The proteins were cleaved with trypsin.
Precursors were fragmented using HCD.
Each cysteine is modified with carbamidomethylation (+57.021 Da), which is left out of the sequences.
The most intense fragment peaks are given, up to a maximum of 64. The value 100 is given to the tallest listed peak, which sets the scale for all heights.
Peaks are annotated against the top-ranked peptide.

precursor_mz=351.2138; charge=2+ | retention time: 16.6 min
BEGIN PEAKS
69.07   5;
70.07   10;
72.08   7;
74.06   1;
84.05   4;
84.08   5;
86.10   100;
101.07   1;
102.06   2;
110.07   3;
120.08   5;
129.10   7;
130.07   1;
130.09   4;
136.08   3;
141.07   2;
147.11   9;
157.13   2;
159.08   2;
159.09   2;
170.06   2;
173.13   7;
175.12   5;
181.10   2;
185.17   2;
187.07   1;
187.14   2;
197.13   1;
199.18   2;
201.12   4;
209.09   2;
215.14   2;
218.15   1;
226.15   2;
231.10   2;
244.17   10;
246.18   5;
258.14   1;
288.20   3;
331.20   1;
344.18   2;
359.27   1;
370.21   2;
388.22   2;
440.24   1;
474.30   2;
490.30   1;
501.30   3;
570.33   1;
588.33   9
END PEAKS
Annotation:
* 70.07 = Imm-P
* 84.08 = Imm-K-17
* 86.10 = Imm-L/I
* 129.10 = y1-18
* 130.09 = y1-17
* 147.11 = y1
* 173.13 = a2
* 201.12 = b2
* 226.15 = y2-18
* 244.17 = y2
* 258.14 = int SLG
* 331.20 = y3
* 370.21 = y4-18
* 388.22 = y4
* 501.30 = y5
* 570.33 = y6-18
* 588.33 = y6
Possible peptides:
#1 ISLGSPK: probable, 90%
#2 LSLGSPK: outside chance, 10%
The I/L forms fit the peaks equally well.
Formula: C31H56N8O10
Error: +1.6 ppm
Backbone bonds with an ion: 6 of 6
Observed mass: 700.413 Da
Order not shown by the fragments: none